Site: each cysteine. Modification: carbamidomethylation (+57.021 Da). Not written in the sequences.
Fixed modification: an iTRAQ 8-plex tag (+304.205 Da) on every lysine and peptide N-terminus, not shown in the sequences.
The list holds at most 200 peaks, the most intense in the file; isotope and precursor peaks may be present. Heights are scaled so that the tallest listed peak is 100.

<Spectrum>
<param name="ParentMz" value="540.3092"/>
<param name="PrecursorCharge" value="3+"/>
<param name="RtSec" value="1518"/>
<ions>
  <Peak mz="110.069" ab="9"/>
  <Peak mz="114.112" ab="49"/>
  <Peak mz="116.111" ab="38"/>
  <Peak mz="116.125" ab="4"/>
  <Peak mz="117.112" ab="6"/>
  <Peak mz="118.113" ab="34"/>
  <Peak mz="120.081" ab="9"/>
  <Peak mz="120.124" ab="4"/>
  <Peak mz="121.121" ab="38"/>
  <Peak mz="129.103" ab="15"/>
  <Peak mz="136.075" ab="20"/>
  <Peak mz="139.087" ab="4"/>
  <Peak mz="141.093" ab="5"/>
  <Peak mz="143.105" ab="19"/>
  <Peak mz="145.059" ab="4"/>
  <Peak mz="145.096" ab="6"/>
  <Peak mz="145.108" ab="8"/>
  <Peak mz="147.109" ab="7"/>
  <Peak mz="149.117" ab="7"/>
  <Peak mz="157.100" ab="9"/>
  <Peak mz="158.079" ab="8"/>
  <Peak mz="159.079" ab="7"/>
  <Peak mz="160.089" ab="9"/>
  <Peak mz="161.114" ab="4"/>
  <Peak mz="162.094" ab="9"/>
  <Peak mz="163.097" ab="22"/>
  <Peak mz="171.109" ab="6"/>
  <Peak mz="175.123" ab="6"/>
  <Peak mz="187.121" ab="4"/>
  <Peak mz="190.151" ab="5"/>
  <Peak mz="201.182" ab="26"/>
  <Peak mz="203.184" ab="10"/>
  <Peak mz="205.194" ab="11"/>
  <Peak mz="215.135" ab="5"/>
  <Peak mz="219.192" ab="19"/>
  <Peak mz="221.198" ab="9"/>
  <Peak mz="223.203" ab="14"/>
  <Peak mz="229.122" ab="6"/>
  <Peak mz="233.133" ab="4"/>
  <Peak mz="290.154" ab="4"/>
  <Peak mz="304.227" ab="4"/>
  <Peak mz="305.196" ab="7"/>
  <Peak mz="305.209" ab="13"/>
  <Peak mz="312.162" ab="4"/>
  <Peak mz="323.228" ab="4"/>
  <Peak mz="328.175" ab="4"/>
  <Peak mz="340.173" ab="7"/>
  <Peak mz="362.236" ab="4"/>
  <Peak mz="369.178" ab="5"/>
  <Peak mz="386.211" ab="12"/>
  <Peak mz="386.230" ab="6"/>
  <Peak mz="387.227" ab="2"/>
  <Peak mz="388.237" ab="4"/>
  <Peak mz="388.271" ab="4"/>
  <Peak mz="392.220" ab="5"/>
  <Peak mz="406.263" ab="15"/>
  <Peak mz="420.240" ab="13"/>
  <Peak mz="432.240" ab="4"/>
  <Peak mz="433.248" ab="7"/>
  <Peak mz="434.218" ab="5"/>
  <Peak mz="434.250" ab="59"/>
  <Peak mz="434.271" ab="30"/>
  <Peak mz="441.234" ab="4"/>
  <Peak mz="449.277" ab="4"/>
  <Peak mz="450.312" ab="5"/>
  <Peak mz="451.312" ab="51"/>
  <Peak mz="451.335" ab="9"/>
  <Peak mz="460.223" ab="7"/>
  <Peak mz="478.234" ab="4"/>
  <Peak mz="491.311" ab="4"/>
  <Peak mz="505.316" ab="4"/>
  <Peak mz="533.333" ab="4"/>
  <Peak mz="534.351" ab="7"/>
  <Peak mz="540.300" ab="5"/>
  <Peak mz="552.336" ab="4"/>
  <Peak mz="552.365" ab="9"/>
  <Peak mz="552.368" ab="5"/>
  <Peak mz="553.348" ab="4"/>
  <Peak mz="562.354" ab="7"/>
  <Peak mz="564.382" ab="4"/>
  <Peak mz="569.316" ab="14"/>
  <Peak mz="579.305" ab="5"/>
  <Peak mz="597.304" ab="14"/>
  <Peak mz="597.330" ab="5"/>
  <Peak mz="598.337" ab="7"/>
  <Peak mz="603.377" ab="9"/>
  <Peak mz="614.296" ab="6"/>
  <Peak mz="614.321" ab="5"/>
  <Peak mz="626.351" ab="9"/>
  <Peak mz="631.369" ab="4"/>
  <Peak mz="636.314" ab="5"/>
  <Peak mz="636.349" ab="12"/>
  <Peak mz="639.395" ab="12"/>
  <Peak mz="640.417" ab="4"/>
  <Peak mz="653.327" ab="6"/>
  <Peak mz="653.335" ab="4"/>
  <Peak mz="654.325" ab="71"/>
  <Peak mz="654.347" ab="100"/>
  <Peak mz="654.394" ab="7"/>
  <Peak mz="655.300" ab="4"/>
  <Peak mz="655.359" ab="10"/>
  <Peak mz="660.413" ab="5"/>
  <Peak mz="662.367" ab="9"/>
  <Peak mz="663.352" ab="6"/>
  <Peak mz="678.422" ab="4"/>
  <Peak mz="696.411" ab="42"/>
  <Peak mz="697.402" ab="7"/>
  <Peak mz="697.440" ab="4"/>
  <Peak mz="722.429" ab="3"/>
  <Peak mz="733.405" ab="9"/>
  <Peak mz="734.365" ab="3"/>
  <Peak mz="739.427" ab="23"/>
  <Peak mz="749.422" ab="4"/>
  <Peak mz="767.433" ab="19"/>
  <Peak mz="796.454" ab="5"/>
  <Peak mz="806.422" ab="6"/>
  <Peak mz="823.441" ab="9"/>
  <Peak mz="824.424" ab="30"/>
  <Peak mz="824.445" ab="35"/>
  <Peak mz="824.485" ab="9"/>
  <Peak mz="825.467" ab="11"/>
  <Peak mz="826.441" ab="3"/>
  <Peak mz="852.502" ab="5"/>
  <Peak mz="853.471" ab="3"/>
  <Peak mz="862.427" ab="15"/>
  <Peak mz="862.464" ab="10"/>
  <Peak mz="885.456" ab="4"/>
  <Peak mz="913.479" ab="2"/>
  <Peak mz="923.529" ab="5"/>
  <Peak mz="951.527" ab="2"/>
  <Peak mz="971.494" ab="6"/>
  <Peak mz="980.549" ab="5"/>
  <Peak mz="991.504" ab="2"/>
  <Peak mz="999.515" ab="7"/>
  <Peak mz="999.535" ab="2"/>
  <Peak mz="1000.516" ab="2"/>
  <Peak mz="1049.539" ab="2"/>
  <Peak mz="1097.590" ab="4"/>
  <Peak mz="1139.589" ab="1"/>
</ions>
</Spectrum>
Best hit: EYGIGVGSTK
Match probability: 0.99
Mods: only the fixed ones
Elemental formula: C58[13C]14H119N17[15N]2O22
Precursor mass error: -8.0 ppm
Explained intensity: 42%
Cleavages seen: 9 of 9
Source protein: Eukaryotic translation initiation factor 2 alpha kinase 2 (EIF2AK2, A0ABI7XKS8)
Protein positions: 144-153
Protein's organism: Felis catus
Precursor neutral mass: 1617.906 Da
Matched peaks:
654.347,b3
434.250,b1
451.312,y1
114.112,reporter
696.411,y4
121.121,reporter
116.111,reporter
824.445,b5
118.113,reporter
739.427,a4
136.075,immonium Y
767.433,b4
406.263,a1
569.316,a2
639.395,y3
552.365,y2
626.351,a3
534.351,y2-H2O
806.422,b5-H2O
117.112,reporter
923.529,b6
852.502,y6
579.305,b2-H2O
597.330,b2
980.549,b7
796.454,a5
749.422,b4-H2O
1049.539,b8-H2O

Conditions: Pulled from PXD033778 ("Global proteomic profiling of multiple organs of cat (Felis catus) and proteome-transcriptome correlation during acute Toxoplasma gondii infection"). This sample is of Felis catus origin. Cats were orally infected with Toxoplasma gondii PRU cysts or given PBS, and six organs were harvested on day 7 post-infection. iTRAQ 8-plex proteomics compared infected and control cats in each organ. Proteins were cut into peptides with trypsin. The experiment used TripleTOF 5600 as its mass spectrometer.